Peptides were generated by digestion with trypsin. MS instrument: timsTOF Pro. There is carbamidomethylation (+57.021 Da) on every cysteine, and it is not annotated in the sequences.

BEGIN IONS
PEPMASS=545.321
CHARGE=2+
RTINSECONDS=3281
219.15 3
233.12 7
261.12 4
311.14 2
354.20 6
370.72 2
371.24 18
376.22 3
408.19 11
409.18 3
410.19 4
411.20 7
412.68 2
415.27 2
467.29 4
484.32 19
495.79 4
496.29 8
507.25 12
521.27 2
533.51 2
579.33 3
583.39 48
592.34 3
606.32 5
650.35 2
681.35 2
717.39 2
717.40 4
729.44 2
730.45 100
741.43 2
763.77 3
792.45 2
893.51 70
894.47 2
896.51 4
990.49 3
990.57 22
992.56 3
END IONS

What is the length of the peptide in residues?
Residues: 9.

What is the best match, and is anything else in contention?
VPYFVLPVR
Chance of being right: 0.99

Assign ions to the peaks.
233.12	int(PY-CO)
261.12	int(PY)
311.14	int(YF)
371.24	y3
408.19	int(PYF)
467.29	y4-NH3
484.32	y4
495.79	y8++
507.25	b4
583.39	y5
606.32	b5
717.39	int(PYFVLP)
730.45	y6
893.51	y7
990.57	y8